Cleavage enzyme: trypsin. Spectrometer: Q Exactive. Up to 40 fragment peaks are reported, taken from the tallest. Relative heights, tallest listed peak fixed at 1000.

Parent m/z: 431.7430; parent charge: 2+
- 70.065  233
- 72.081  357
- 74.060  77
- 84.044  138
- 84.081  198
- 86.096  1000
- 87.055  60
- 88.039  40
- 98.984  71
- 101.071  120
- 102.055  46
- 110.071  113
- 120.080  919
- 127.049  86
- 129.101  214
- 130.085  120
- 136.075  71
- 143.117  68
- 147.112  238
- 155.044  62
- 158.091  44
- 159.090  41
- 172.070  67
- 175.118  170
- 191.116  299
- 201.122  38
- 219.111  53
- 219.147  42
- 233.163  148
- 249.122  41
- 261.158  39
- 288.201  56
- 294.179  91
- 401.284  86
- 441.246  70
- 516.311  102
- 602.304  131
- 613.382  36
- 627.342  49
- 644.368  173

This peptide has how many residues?
7 residues.

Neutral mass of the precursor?
That works out to 861.471 Da: (m/z − 1.00728) × 2.

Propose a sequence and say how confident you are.
* AFQDLLR	0.99

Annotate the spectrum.
175.118 is y1, 288.201 is y2, 401.284 is y3, 516.311 is y4, 644.368 is y5, 219.111 is b2, 158.091 is y1-NH3, 627.342 is y5-NH3, 191.116 is a2, 84.044 is immonium Q-NH3, 86.096 is immonium L/I, 88.039 is immonium D, 101.071 is immonium Q, 120.080 is immonium F

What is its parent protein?
Unc-45 myosin chaperone A (UNC45A, A0A671Y9B2), residues 116 to 122.

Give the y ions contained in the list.
y1, y2, y3, y4 and y5.